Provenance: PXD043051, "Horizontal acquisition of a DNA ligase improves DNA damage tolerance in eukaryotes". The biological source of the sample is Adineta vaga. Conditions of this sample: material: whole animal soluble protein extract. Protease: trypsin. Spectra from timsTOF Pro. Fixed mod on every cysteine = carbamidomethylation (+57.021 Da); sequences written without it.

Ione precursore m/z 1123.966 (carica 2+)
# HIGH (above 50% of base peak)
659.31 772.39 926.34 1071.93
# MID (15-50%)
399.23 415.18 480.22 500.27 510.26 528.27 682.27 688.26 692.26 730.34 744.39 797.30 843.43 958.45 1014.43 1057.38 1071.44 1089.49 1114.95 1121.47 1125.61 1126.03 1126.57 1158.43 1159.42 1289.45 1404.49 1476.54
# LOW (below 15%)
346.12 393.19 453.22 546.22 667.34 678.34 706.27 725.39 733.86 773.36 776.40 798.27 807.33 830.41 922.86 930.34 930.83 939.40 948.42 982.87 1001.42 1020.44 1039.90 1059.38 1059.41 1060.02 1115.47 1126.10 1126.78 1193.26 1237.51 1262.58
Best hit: IGLDEMLADMTMEDSDKM(ox)DA
Probability: 99%
Modified residues: oxidation on M18 | Chemical formula: C89H147N21O38S4 | Theoretical neutral mass: 2245.9099 Da | Share of listed intensity explained: 50% | Observed mass: 2245.917 Da | Residues whose order the peaks leave open: I1-D4, S15-D16, M18-A20
Fragment annotation: 399.23 b4; 415.18 int GLDE; 480.22 y4; 510.26 b5-H2O; 528.27 b5; 659.31 b6; 682.27 y6; 772.39 b7; 797.30 y7; 843.43 b8; 926.34 y8; 939.40 b17-H2O 2+; 948.42 b17 2+; 958.45 b9; 1057.38 y9; 1089.49 b10; 1114.95 parent-H2O 2+; 1115.47 parent-NH3 2+; 1158.43 y10; 1289.45 y11; 1404.49 y12